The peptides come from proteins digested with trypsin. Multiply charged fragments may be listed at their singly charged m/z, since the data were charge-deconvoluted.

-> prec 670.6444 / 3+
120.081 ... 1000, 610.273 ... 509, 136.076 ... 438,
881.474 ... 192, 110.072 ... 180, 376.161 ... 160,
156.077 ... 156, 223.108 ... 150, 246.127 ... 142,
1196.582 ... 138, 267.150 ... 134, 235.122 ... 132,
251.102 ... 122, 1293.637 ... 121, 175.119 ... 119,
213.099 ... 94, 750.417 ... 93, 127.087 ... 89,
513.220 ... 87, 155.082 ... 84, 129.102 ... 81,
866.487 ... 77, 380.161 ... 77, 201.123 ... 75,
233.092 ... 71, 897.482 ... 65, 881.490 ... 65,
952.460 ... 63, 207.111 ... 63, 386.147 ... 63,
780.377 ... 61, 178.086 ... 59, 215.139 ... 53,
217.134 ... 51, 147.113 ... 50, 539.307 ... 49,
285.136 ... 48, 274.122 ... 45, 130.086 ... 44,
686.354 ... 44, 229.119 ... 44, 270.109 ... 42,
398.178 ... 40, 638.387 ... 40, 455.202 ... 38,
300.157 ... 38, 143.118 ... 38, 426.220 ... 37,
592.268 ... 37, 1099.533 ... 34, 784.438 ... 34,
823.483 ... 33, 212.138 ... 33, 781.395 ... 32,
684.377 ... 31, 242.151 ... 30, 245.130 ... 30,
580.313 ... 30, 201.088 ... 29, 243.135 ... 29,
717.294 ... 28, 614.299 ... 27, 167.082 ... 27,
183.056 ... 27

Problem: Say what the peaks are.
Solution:
156.077,y1 +H
213.099,y2 +G
376.161,y3 +Y
513.220,y4 +H
610.273,y5 +P
780.377,y7 +GL
952.460,y9 +AT
1099.533,y10 +F
1196.582,y11 +P
1293.637,y12 +P
251.102,b2 +YS
717.294,b6
233.092,b2-H2O
380.161,b3-H2O
223.108,a2
127.087,internal GP-CO
155.082,internal GP
217.134,internal PF-CO
245.130,internal PF
270.109,internal DGP
455.202,internal PHYG
110.072,imm(H)
120.081,imm(F)
136.076,imm(Y)

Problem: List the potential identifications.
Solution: YSFFDGPPFATGLPHYGH [99%]

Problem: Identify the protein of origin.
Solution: Isoleucine--tRNA ligase, cytoplasmic (LOC118274277, A0A2H1W1Y2, Spodoptera frugiperda), residues 44 to 61.

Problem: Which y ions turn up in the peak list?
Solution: y1, y2, y3, y4, y5, y7, y9, y10, y11 and y12.

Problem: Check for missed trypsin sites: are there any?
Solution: None were missed.